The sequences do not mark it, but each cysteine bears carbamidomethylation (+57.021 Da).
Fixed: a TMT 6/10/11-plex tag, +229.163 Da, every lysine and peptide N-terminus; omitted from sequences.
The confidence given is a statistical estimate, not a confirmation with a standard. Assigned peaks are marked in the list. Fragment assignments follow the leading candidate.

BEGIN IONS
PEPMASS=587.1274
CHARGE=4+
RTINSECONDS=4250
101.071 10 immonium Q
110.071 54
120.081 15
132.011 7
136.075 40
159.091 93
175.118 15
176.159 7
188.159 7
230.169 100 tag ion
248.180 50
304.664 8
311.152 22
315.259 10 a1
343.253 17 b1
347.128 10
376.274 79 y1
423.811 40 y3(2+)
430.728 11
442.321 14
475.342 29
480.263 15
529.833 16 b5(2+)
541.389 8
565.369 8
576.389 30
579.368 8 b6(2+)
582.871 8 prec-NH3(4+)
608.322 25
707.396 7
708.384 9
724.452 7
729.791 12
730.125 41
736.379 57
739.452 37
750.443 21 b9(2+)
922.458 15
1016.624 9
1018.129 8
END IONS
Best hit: ITKQEVLNDLKK (0.90)
Modified residues: only the fixed ones
Chemical formula: C95[13C]16H193N21[15N]4O28
Theoretical neutral mass: 2344.4865 Da
Precursor mass error: -2.6 ppm
Bonds covered: 5 of 11
Precursor neutral mass: 2344.480 Da

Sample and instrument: Taxonomy: Mus musculus. Sample details: material: CD4+ T cell blasts; extract: streptavidin affinity purification; mixed: p110δ-AviTag vs control pull-down, unstimulated vs TCR-stimulated. Proteolysis: trypsin. Spectra from Q Exactive Plus, fragmentation method HCD.